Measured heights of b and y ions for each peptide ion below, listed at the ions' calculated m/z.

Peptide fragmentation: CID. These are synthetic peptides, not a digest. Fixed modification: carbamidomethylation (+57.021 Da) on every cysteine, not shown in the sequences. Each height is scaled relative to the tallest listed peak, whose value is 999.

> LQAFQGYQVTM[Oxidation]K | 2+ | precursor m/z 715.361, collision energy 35
mz=242.1499 y=300 assignment=b2
mz=294.1482 y=70 assignment=y2
mz=313.1870 y=300 assignment=b3
mz=395.1959 y=400 assignment=y3
mz=460.2554 y=180 assignment=b4
mz=485.7368 y=30 assignment=y8^2+
mz=494.2643 y=210 assignment=y4
mz=559.2710 y=20 assignment=y9^2+
mz=588.3140 y=190 assignment=b5
mz=594.7896 y=70 assignment=y10^2+
mz=622.3229 y=260 assignment=y5
mz=645.3355 y=40 assignment=b6
mz=658.8188 y=120 assignment=y11^2+
mz=785.3862 y=160 assignment=y6
mz=808.3988 y=130 assignment=b7
mz=842.4077 y=919 assignment=y7
mz=936.4574 y=120 assignment=b8
mz=970.4662 y=519 assignment=y8
mz=1035.5258 y=290 assignment=b9
mz=1117.5347 y=480 assignment=y9
mz=1136.5735 y=70 assignment=b10
mz=1188.5718 y=999 assignment=y10
mz=1283.6089 y=90 assignment=b11

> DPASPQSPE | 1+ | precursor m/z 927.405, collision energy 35
mz=332.1452 y=70 assignment=y3
mz=371.1561 y=40 assignment=b4
mz=460.2038 y=20 assignment=y4
mz=557.2566 y=839 assignment=y5
mz=596.2675 y=110 assignment=b6
mz=644.2886 y=360 assignment=y6
mz=683.2995 y=999 assignment=b7
mz=715.3257 y=30 assignment=y7
mz=780.3522 y=170 assignment=b8
mz=812.3785 y=60 assignment=y8

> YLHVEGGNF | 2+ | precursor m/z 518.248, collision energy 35
mz=166.0863 y=350 assignment=y1
mz=277.1547 y=80 assignment=b2
mz=280.1292 y=110 assignment=y2
mz=337.1506 y=20 assignment=y3
mz=350.1767 y=20 assignment=b6^2+
mz=378.6874 y=40 assignment=b7^2+
mz=394.1721 y=140 assignment=y4
mz=414.2136 y=200 assignment=b3
mz=435.7089 y=470 assignment=b8^2+
mz=436.7167 y=300 assignment=y8^2+
mz=622.2831 y=80 assignment=y6
mz=642.3246 y=400 assignment=b5
mz=699.3461 y=80 assignment=b6
mz=756.3675 y=220 assignment=b7
mz=759.3420 y=100 assignment=y7
mz=870.4105 y=999 assignment=b8
mz=872.4261 y=190 assignment=y8

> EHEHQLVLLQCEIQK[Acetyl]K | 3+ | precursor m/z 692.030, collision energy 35
mz=317.2183 y=180 assignment=y2
mz=387.6801 y=50 assignment=b6^2+
mz=396.1514 y=10 assignment=b3
mz=424.2207 y=120 assignment=y6^2+
mz=437.2143 y=140 assignment=b7^2+
mz=445.2769 y=220 assignment=y3
mz=488.2500 y=150 assignment=y7^2+
mz=493.7563 y=330 assignment=b8^2+
mz=533.2103 y=20 assignment=b4
mz=544.7921 y=250 assignment=y8^2+
mz=550.2984 y=440 assignment=b9^2+
mz=558.3610 y=220 assignment=y4
mz=601.3341 y=180 assignment=y9^2+
mz=614.3276 y=549 assignment=b10^2+
mz=650.8683 y=60 assignment=y10^2+
mz=661.2689 y=30 assignment=b5
mz=687.4036 y=20 assignment=y5
mz=707.4103 y=20 assignment=y11^2+
mz=758.8643 y=160 assignment=b12^2+
mz=771.4396 y=20 assignment=y12^2+
mz=774.3529 y=40 assignment=b6
mz=815.4063 y=609 assignment=b13^2+
mz=839.9691 y=40 assignment=y13^2+
mz=847.4342 y=460 assignment=y6
mz=873.4213 y=190 assignment=b7
mz=879.4356 y=500 assignment=b14^2+
mz=904.4904 y=20 assignment=y14^2+
mz=964.4883 y=999 assignment=b15^2+
mz=975.4928 y=350 assignment=y7
mz=986.5054 y=180 assignment=b8
mz=1088.5769 y=110 assignment=y8
mz=1099.5895 y=110 assignment=b9
mz=1201.6609 y=80 assignment=y9
mz=1227.6481 y=40 assignment=b10

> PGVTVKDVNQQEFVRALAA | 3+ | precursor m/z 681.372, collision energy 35
mz=254.1499 y=29 assignment=b3
mz=355.1976 y=29 assignment=b4
mz=454.2660 y=72 assignment=b5
mz=455.7533 y=14 assignment=b9^2+
mz=501.3144 y=116 assignment=y5
mz=502.7798 y=43 assignment=y9^2+
mz=519.7825 y=43 assignment=b10^2+
mz=566.8091 y=87 assignment=y10^2+
mz=582.3610 y=29 assignment=b6
mz=583.8118 y=101 assignment=b11^2+
mz=600.3828 y=87 assignment=y6
mz=623.8306 y=43 assignment=y11^2+
mz=648.3331 y=159 assignment=b12^2+
mz=697.3879 y=29 assignment=b7
mz=721.8674 y=58 assignment=b13^2+
mz=747.4512 y=203 assignment=y7
mz=771.4016 y=58 assignment=b14^2+
mz=794.9257 y=87 assignment=y14^2+
mz=796.4564 y=58 assignment=b8
mz=844.4600 y=72 assignment=y15^2+
mz=849.4521 y=87 assignment=b15^2+
mz=876.4938 y=246 assignment=y8
mz=884.9706 y=434 assignment=b16^2+
mz=894.9838 y=188 assignment=y16^2+
mz=910.4993 y=58 assignment=b9
mz=941.5127 y=999 assignment=b17^2+
mz=944.5180 y=58 assignment=y17^2+
mz=973.0287 y=72 assignment=y18^2+
mz=977.0312 y=246 assignment=b18^2+
mz=1004.5524 y=72 assignment=y9
mz=1038.5579 y=29 assignment=b10

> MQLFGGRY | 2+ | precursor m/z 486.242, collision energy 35
mz=182.0812 y=10 assignment=y1
mz=260.1064 y=599 assignment=b2
mz=356.6925 y=20 assignment=y6^2+
mz=373.1904 y=350 assignment=b3
mz=395.2037 y=100 assignment=y3
mz=420.7218 y=40 assignment=y7^2+
mz=452.2252 y=340 assignment=y4
mz=520.2588 y=90 assignment=b4
mz=577.2803 y=20 assignment=b5
mz=599.2936 y=629 assignment=y5
mz=712.3777 y=999 assignment=y6
mz=790.4028 y=20 assignment=b7
mz=840.4363 y=50 assignment=y7